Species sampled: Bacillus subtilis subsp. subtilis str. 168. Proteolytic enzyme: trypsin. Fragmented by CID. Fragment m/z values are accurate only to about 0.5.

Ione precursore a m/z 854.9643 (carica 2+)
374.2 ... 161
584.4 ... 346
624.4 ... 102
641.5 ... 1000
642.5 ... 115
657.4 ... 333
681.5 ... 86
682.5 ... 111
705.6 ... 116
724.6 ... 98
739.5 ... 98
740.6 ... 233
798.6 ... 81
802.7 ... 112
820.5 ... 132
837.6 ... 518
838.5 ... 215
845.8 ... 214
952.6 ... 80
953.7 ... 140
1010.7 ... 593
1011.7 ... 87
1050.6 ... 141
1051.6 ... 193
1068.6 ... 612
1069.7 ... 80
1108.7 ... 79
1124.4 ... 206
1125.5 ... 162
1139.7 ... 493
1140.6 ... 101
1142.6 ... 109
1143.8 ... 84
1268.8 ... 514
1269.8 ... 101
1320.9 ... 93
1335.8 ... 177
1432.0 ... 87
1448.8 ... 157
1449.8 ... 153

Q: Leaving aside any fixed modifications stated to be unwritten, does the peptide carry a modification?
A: No, nothing to report.

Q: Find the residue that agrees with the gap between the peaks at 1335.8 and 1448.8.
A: Observed 113.0, residue mass 113.1, matched to leucine or isoleucine (L/I).

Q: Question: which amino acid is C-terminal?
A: Lysine, K.

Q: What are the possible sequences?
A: VGNGLEEGVNVGPIINK (99%)

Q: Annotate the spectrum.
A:
- y3, 374.2
- y5, 584.4
- y6-NH3, 624.4
- y6, 641.5
- y6 isotope, 642.5
- b7-H2O, 681.5
- y13-H2O++ or b7-NH3, 682.5
- y7, 740.6
- y8-NH3 or b9-H2O, 837.6
- precursor-H2O++, 845.8
- y9, 953.7
- y10, 1010.7
- y10 isotope, 1011.7
- b11-H2O, 1050.6
- b11-NH3, 1051.6
- b11, 1068.6
- b11 isotope, 1069.7
- b12-NH3, 1108.7
- y11, 1139.7
- y11 isotope, 1140.6
- y12, 1268.8
- y12 isotope, 1269.8
- b14, 1335.8
- b15, 1448.8
- b15 isotope, 1449.8

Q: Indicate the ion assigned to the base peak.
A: m/z 641.5 corresponds to y6, i.e. the last 6 residues (GPIINK), charge 1+.

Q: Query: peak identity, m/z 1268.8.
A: m/z 1268.8 corresponds to y12, i.e. the last 12 residues (EEGVNVGPIINK), charge 1+.